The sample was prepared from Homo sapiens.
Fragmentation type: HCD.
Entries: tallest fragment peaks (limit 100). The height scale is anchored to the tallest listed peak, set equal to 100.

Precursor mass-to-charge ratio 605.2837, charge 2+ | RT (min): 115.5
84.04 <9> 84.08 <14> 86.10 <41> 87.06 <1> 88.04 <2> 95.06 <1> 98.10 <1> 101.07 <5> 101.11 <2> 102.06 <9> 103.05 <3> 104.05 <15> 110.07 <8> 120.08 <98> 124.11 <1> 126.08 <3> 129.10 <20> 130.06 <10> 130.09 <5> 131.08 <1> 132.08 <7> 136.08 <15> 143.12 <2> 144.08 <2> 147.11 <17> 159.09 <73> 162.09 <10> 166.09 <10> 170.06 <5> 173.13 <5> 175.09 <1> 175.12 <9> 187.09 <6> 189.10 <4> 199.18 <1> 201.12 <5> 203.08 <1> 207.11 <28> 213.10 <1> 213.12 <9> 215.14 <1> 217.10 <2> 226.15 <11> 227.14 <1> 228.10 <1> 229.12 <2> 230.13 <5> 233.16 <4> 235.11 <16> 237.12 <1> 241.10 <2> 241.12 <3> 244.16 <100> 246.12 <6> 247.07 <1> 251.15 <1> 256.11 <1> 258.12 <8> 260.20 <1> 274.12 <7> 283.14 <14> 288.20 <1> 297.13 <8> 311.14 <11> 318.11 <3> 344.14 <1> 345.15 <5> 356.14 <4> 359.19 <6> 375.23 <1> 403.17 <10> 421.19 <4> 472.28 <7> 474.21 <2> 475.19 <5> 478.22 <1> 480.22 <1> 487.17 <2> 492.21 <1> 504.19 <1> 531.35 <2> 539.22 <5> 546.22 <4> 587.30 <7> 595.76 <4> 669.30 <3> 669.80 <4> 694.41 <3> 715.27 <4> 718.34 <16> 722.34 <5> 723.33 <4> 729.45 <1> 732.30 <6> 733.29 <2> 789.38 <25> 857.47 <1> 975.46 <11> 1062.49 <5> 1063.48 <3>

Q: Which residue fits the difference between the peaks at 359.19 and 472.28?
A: The difference is 113.09, which corresponds to leucine or isoleucine (L/I), residue mass 113.08.

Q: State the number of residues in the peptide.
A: 10 amino acid residues.

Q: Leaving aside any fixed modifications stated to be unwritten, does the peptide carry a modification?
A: No, there is none to report.

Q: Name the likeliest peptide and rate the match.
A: FSWAMDLDPK
P(correct): 99%
Could also be: -

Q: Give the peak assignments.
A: K-NH3 immonium 84.08, L/I immonium 86.10, D immonium 88.04, K immonium 101.11, M immonium 104.05, F immonium 120.08, y1-H2O 129.10, y1-NH3 130.09, y1 147.11, W immonium 159.09, internal AM-CO 175.09, internal DL-CO 201.12, internal AM 203.08, a2 207.11, b2-H2O 217.10, y2-H2O 226.15, y2-NH3 227.14, internal DL 229.12, internal WA-CO 230.13, b2 235.11, y2 244.16, internal SW-CO 246.12, internal MD 247.07, internal SW-H2O 256.11, internal WA 258.12, internal SW 274.12, internal AMD 318.11, internal DLD 344.14, internal SWA 345.15, y3 359.19, b3-H2O 403.17, b3 421.19, y4 472.28, b4-H2O 474.21, internal WAMD 504.19, y5 587.30, y6 718.34, y7 789.38, y8 975.46, y9 1062.49

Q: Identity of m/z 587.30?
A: The annotation at m/z 587.30 is y5, which stands for the last 5 residues (DLDPK), charge 1+.